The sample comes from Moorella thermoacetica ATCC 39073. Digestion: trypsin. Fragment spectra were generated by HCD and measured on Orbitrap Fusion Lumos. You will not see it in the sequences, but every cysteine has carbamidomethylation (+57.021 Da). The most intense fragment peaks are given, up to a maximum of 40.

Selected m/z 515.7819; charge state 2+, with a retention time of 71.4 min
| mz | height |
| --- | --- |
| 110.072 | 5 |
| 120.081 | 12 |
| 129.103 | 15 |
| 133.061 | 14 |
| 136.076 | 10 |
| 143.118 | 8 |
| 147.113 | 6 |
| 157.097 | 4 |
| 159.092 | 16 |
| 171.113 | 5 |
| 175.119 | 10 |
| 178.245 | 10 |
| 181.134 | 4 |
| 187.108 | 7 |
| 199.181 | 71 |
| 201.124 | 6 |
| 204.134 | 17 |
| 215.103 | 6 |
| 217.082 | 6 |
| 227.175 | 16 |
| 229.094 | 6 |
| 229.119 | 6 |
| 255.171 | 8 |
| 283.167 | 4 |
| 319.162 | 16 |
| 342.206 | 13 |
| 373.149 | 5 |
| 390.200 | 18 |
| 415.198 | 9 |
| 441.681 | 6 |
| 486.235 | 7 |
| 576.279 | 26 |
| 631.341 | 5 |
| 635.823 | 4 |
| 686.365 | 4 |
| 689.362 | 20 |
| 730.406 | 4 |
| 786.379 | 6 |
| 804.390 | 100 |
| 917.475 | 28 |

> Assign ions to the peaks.
147.113 y1, 204.134 y2, 319.162 y3, 390.200 y4, 576.279 y5, 689.362 y6, 804.390 y7, 917.475 y8, 227.175 b2, 342.206 b3, 129.103 y1-H2O, 187.108 y2-NH3, 786.379 y7-H2O, 199.181 a2, 201.124 ID-CO internal, 229.119 ID internal, 373.149 WAD internal, 415.198 DLW internal, 486.235 DLWA internal, 159.092 immonium W

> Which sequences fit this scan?
IIDLWADGK (high)

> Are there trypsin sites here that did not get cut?
No missed cleavages.